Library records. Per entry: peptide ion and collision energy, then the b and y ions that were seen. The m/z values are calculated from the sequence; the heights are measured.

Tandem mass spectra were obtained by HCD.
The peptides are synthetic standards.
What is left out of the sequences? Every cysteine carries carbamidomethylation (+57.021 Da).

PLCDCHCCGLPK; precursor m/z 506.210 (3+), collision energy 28
mass = 147.113; y = 12; ann = y1
mass = 211.144; y = 19; ann = b2
mass = 244.166; y = 57; ann = y2
mass = 357.250; y = 1; ann = y3
mass = 367.670; y = 2; ann = y6++
mass = 371.175; y = 4; ann = b3
mass = 392.149; y = 7; ann = b6++
mass = 414.271; y = 2; ann = y4
mass = 436.199; y = 5; ann = y7++
mass = 472.165; y = 3; ann = b7++
mass = 486.202; y = 19; ann = b4
mass = 516.215; y = 39; ann = y8++
mass = 552.180; y = 4; ann = b8++
mass = 573.728; y = 9; ann = y9++
mass = 580.691; y = 35; ann = b9++
mass = 637.233; y = 13; ann = b10++
mass = 646.232; y = 4; ann = b5
mass = 653.743; y = 100; ann = y10++
mass = 710.285; y = 65; ann = y11++
mass = 734.332; y = 16; ann = y6
mass = 783.291; y = 2; ann = b6
mass = 871.391; y = 3; ann = y7
mass = 1146.449; y = 2; ann = y9
mass = 1160.374; y = 2; ann = b9

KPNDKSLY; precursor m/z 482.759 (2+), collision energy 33
mass = 182.081; y = 86; ann = y1
mass = 226.155; y = 12; ann = b2
mass = 295.165; y = 18; ann = y2
mass = 335.680; y = 7; ann = b6++
mass = 392.222; y = 27; ann = b7++
mass = 418.711; y = 36; ann = y7++
mass = 455.225; y = 69; ann = b4
mass = 510.292; y = 13; ann = y4
mass = 583.320; y = 34; ann = b5
mass = 625.319; y = 15; ann = y5
mass = 670.352; y = 28; ann = b6
mass = 739.362; y = 23; ann = y6
mass = 783.436; y = 28; ann = b7
mass = 836.415; y = 100; ann = y7

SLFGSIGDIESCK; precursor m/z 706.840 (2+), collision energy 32
mass = 147.113; y = 13; ann = y1
mass = 201.123; y = 59; ann = b2
mass = 307.143; y = 16; ann = y2
mass = 348.192; y = 7; ann = b3
mass = 394.175; y = 33; ann = y3
mass = 405.213; y = 6; ann = b4
mass = 461.221; y = 2; ann = y8++
mass = 492.245; y = 3; ann = b5
mass = 523.218; y = 21; ann = y4
mass = 533.248; y = 2; ann = y10++
mass = 606.782; y = 5; ann = y11++
mass = 636.302; y = 26; ann = y5
mass = 751.329; y = 14; ann = y6
mass = 808.351; y = 100; ann = y7
mass = 921.435; y = 29; ann = y8
mass = 1008.467; y = 23; ann = y9
mass = 1065.488; y = 64; ann = y10
mass = 1212.557; y = 33; ann = y11

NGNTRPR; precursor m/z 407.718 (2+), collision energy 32
mass = 172.072; y = 30; ann = b2
mass = 175.119; y = 53; ann = y1
mass = 265.164; y = 16; ann = y4++
mass = 272.172; y = 100; ann = y2
mass = 350.696; y = 18; ann = y6++
mass = 543.263; y = 16; ann = b5
mass = 700.385; y = 21; ann = y6

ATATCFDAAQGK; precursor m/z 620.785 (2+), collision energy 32
mass = 147.113; y = 22; ann = y1
mass = 173.092; y = 100; ann = b2
mass = 204.134; y = 15; ann = y2
mass = 244.129; y = 23; ann = b3
mass = 332.193; y = 9; ann = y3
mass = 345.177; y = 11; ann = b4
mass = 403.230; y = 8; ann = y4
mass = 448.700; y = 23; ann = y8++
mass = 474.267; y = 18; ann = y5
mass = 499.224; y = 8; ann = y9++
mass = 534.743; y = 10; ann = y10++
mass = 589.294; y = 38; ann = y6
mass = 736.362; y = 43; ann = y7
mass = 896.393; y = 57; ann = y8
mass = 997.441; y = 32; ann = y9
mass = 1068.478; y = 35; ann = y10

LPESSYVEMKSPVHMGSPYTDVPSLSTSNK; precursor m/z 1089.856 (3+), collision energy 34
mass = 147.113; y = 7; ann = y1
mass = 211.144; y = 19; ann = b2
mass = 261.156; y = 10; ann = y2
mass = 340.187; y = 12; ann = b3
mass = 348.188; y = 13; ann = y3
mass = 427.219; y = 8; ann = b4
mass = 449.235; y = 16; ann = y4
mass = 514.251; y = 5; ann = b5
mass = 536.267; y = 26; ann = y5
mass = 677.314; y = 6; ann = b6
mass = 736.384; y = 9; ann = y7
mass = 776.383; y = 8; ann = b7
mass = 792.890; y = 10; ann = b14++
mass = 833.436; y = 100; ann = y8
mass = 858.410; y = 5; ann = b15++
mass = 886.921; y = 5; ann = b16++
mass = 905.425; y = 8; ann = b8
mass = 910.928; y = 13; ann = y17++
mass = 930.437; y = 9; ann = b17++
mass = 932.505; y = 27; ann = y9
mass = 1036.466; y = 7; ann = b9
mass = 1047.532; y = 10; ann = y10
mass = 1052.504; y = 21; ann = y20++
mass = 1116.552; y = 6; ann = y21++
mass = 1148.579; y = 13; ann = y11
mass = 1168.532; y = 6; ann = b21++
mass = 1218.067; y = 5; ann = b22++
mass = 1246.593; y = 12; ann = y23++
mass = 1251.593; y = 8; ann = b11
mass = 1296.128; y = 5; ann = y24++
mass = 1311.643; y = 6; ann = y12
mass = 1408.695; y = 32; ann = y13
mass = 1495.728; y = 6; ann = y14
mass = 1552.749; y = 15; ann = y15
mass = 1683.789; y = 5; ann = y16

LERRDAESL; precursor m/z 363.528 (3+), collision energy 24
mass = 132.102; y = 14; ann = y1
mass = 219.134; y = 5; ann = y2
mass = 243.134; y = 1; ann = b2
mass = 335.685; y = 9; ann = b5++
mass = 371.204; y = 5; ann = b6++
mass = 435.725; y = 60; ann = b7++
mass = 479.241; y = 100; ann = b8++
mass = 488.246; y = 1; ann = y8++

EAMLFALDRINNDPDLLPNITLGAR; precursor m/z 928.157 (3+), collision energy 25
mass = 175.119; y = 6; ann = y1
mass = 303.178; y = 10; ann = y3
mass = 332.127; y = 4; ann = b3
mass = 416.262; y = 4; ann = y4
mass = 421.248; y = 34; ann = y8++
mass = 445.212; y = 23; ann = b4
mass = 477.790; y = 3; ann = y9++
mass = 517.309; y = 8; ann = y5
mass = 640.372; y = 7; ann = y12++
mass = 776.401; y = 10; ann = b7
mass = 800.893; y = 5; ann = b14++
mass = 841.489; y = 100; ann = y8
mass = 858.406; y = 15; ann = b15++
mass = 914.949; y = 22; ann = b16++
mass = 954.573; y = 26; ann = y9
mass = 971.491; y = 12; ann = b17++
mass = 1004.035; y = 36; ann = y18++
mass = 1047.529; y = 5; ann = b9
mass = 1096.095; y = 17; ann = y20++
mass = 1160.613; y = 11; ann = b10
mass = 1169.629; y = 56; ann = y21++
mass = 1226.171; y = 8; ann = y22++
mass = 1279.737; y = 13; ann = y12
mass = 1503.726; y = 9; ann = b13

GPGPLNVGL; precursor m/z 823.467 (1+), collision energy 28
mass = 155.081; y = 8; ann = b2
mass = 212.103; y = 6; ann = b3
mass = 309.156; y = 9; ann = b4
mass = 402.235; y = 5; ann = y4
mass = 422.240; y = 77; ann = b5
mass = 536.283; y = 31; ann = b6
mass = 612.372; y = 49; ann = y6
mass = 635.351; y = 100; ann = b7
mass = 669.393; y = 29; ann = y7
mass = 692.373; y = 20; ann = b8
mass = 766.446; y = 19; ann = y8

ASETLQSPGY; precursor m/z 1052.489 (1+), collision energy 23
mass = 159.076; y = 1; ann = b2
mass = 182.081; y = 1; ann = y1
mass = 239.103; y = 1; ann = y2
mass = 288.119; y = 1; ann = b3
mass = 336.155; y = 18; ann = y3
mass = 389.167; y = 4; ann = b4
mass = 423.187; y = 26; ann = y4
mass = 502.251; y = 16; ann = b5
mass = 551.246; y = 19; ann = y5
mass = 630.309; y = 28; ann = b6
mass = 664.330; y = 6; ann = y6
mass = 717.341; y = 100; ann = b7
mass = 765.378; y = 5; ann = y7
mass = 814.394; y = 3; ann = b8
mass = 871.416; y = 6; ann = b9
mass = 894.420; y = 1; ann = y8
mass = 981.452; y = 1; ann = y9

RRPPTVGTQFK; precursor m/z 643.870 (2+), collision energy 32
mass = 147.113; y = 76; ann = y1
mass = 294.181; y = 55; ann = y2
mass = 313.210; y = 79; ann = b2
mass = 433.254; y = 18; ann = b8++
mass = 497.283; y = 65; ann = b9++
mass = 565.819; y = 11; ann = y10++
mass = 570.817; y = 60; ann = b10++
mass = 679.377; y = 16; ann = y6
mass = 974.531; y = 100; ann = y9
mass = 993.559; y = 11; ann = b9
mass = 1130.632; y = 20; ann = y10

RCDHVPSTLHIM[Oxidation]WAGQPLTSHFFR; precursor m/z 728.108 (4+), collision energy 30
mass = 175.119; y = 18; ann = y1
mass = 285.116; y = 24; ann = b4++
mass = 303.661; y = 9; ann = y4++
mass = 322.187; y = 6; ann = y2
mass = 334.650; y = 24; ann = b5++
mass = 347.177; y = 8; ann = y5++
mass = 397.701; y = 16; ann = y6++
mass = 432.166; y = 14; ann = b3
mass = 454.243; y = 8; ann = y7++
mass = 469.256; y = 19; ann = y3
mass = 488.568; y = 7; ann = b12+++
mass = 502.769; y = 76; ann = y8++
mass = 550.594; y = 13; ann = b13+++
mass = 569.225; y = 36; ann = b4
mass = 574.273; y = 19; ann = b14+++
mass = 593.280; y = 23; ann = b15+++
mass = 595.309; y = 5; ann = y10++
mass = 602.288; y = 33; ann = b10++
mass = 606.315; y = 17; ann = y4
mass = 615.307; y = 14; ann = y15+++
mass = 635.966; y = 15; ann = b16+++
mass = 658.830; y = 14; ann = b11++
mass = 668.293; y = 58; ann = b5
mass = 693.347; y = 40; ann = y5
mass = 723.867; y = 39; ann = y12++
mass = 732.348; y = 23; ann = b12++
mass = 794.394; y = 100; ann = y6
mass = 797.385; y = 16; ann = y13++
mass = 825.387; y = 8; ann = b13++
mass = 860.906; y = 20; ann = b14++
mass = 889.417; y = 46; ann = b15++
mass = 907.478; y = 24; ann = y7
mass = 922.457; y = 14; ann = y15++
mass = 953.446; y = 84; ann = b16++
mass = 1004.531; y = 87; ann = y8
mass = 1121.565; y = 17; ann = y19++
mass = 1189.611; y = 9; ann = y10